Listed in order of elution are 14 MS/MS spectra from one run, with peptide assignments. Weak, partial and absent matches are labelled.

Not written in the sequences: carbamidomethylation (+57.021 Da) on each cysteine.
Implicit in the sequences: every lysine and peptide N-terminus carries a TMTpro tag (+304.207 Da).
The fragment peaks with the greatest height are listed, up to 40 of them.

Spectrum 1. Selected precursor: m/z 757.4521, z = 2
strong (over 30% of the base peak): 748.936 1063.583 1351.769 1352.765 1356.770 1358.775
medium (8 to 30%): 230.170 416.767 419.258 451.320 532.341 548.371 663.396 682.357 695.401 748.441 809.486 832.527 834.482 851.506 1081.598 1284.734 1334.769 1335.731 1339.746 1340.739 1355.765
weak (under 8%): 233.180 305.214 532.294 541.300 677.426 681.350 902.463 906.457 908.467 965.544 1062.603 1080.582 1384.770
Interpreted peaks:
  451.32 y1
  663.40 y3
  419.26 b1
  532.34 b2
  695.40 b3
  851.51 b4
  1063.58 b6
  532.29 b6(2+)
  965.54 y5-NH3
  834.48 b4-NH3
  748.44 p-H2O(2+)
  748.94 p-NH3(2+)
  305.21 intact tag
Sequence: NIYRPDK
Confidence: fairly confident
PTMs: only the fixed ones | Monoisotopic mass: 1512.8910 Da | Protein: ADP-ribosyl cyclase/cyclic ADP-ribose hydrolase 1 (CD38, P28907)

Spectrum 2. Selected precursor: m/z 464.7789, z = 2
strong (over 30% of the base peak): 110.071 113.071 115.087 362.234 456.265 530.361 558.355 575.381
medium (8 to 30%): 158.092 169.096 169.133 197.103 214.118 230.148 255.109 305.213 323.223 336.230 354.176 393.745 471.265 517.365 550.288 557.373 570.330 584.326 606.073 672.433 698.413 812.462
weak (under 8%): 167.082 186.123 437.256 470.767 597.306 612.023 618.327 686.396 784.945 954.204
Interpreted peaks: nothing assigned
Sequence: no confident match

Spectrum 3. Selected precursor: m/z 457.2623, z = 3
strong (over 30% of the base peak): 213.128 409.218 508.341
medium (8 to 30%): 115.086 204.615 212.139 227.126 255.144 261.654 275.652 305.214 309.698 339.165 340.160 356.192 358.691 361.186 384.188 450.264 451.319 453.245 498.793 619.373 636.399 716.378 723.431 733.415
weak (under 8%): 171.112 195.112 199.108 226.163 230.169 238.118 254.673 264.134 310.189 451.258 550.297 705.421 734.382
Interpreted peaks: nothing assigned
Sequence: not identified

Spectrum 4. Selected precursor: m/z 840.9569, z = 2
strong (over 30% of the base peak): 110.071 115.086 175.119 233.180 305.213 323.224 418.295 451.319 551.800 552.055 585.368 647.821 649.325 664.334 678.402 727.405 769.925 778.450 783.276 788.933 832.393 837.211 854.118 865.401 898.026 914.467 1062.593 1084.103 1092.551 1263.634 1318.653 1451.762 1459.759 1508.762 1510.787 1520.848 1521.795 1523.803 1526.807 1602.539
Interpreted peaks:
  175.12 y1
  585.37 y5
  1092.55 y9
  1263.63 y11
  418.30 b1
  305.21 intact tag
Sequence: LGNPYCSPTLVR
Confidence: leaning

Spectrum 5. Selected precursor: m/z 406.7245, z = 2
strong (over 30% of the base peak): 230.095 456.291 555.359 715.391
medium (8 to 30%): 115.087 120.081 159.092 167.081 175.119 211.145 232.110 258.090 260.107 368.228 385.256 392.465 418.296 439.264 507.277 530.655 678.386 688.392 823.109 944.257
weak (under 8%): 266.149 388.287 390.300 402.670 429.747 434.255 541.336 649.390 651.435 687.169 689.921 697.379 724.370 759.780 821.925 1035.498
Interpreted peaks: nothing assigned
Sequence: unknown

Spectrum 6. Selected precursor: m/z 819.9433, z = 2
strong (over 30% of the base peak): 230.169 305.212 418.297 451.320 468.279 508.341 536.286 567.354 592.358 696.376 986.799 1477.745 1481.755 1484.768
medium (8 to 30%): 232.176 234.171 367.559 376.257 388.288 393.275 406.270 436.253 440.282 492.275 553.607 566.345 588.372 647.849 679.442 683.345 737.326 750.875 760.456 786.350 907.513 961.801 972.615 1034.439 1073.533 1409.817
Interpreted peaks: nothing assigned
Sequence: no reliable match

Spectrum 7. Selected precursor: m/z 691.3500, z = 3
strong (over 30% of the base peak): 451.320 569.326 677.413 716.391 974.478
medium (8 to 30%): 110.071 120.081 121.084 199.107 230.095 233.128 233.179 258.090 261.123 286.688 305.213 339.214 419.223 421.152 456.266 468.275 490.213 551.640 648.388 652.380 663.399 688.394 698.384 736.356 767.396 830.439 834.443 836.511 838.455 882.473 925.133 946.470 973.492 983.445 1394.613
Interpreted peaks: nothing assigned
Sequence: unassigned

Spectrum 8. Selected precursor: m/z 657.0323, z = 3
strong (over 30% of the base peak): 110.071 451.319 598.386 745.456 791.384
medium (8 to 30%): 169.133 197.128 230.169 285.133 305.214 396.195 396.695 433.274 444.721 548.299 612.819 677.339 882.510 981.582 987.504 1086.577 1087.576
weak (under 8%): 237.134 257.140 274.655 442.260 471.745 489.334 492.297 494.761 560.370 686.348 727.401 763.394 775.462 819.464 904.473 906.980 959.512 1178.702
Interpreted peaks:
  451.32 y1
  1178.70 y7
  548.30 b3
  677.34 b4
  791.38 b5
  763.39 a5
  305.21 intact tag
Sequence: DGAENDLTWVLK
Confidence: tentative

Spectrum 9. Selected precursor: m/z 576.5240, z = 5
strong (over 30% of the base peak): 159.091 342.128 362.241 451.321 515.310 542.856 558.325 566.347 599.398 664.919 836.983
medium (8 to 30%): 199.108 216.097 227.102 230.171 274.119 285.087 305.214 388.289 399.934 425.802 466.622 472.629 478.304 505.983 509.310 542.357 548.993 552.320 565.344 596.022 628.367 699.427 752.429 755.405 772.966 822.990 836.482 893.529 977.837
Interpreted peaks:
  451.32 y1
  566.35 y2
  752.43 y3
  425.80 b2(2+)
  542.86 b4(2+)
  362.24 b4(3+)
  599.40 b5(2+)
  399.93 b5(3+)
  664.92 b6(2+)
  472.63 b7(3+)
  515.31 b8(3+)
  836.98 b9(2+)
  558.33 b9(3+)
  893.53 b10(2+)
  596.02 b10(3+)
  628.37 b11(3+)
  699.43 b7-H2O(2+)
  199.11 int(PE-CO)
  216.10 int(SQ)
  227.10 int(PE)
  342.13 int(PED)
  159.09 imm(W)
  305.21 intact tag
Sequence: IKPHLMSQELPEDWDK
Confidence: confident
PTMs: only the fixed ones | Monoisotopic mass: 2877.5880 Da | Protein: Protein disulfide-isomerase (P4HB, P07237)

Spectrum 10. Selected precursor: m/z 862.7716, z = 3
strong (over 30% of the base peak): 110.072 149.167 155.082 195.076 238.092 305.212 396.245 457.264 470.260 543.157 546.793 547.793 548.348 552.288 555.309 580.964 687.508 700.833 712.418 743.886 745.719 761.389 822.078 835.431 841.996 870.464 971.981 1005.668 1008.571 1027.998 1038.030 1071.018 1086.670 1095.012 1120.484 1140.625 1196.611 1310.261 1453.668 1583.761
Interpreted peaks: nothing assigned
Sequence: none found

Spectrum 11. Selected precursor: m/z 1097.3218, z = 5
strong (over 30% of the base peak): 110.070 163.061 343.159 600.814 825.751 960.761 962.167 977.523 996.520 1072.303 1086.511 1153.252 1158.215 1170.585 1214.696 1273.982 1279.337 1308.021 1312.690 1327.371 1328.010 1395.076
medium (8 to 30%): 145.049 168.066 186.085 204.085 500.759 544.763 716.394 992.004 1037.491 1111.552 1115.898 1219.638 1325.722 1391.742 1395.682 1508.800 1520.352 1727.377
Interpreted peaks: nothing assigned
Sequence: no reliable match

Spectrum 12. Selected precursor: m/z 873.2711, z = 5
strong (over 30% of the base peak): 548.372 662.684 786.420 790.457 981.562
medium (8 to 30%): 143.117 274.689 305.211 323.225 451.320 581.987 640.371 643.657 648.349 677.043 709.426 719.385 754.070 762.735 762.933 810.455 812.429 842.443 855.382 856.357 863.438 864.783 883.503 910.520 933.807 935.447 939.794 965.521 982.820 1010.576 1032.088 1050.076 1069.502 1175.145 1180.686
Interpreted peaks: nothing assigned
Sequence: unknown

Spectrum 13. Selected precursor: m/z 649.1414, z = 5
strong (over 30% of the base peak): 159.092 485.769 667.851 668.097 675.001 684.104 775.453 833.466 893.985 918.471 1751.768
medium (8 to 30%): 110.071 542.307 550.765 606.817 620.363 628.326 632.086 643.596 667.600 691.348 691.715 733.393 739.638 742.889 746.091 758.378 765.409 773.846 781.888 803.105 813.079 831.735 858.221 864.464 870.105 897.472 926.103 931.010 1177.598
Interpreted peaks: nothing assigned
Sequence: unassigned

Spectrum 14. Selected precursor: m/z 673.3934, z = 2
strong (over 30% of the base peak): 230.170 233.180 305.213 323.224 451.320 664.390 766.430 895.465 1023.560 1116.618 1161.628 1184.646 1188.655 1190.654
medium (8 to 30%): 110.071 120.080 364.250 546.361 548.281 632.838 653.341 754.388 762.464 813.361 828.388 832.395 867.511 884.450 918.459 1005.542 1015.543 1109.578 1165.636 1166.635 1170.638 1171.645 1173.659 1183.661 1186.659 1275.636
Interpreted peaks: nothing assigned
Sequence: unassigned

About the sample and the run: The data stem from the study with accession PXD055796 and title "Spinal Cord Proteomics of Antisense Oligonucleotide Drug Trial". Sampled organism(s): Homo sapiens. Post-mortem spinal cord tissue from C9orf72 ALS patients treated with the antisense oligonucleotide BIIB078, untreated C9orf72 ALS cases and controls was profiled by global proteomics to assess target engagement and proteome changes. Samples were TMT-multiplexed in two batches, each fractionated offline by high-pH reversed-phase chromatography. Sample details: run type: fraction series; material: spinal cord tissue; extract: high-pH reversed-phase peptide fraction; fraction: 05. The protein sample was treated with trypsin for digestion. Peptides were fragmented with HCD and the spectra were recorded on Orbitrap Astral.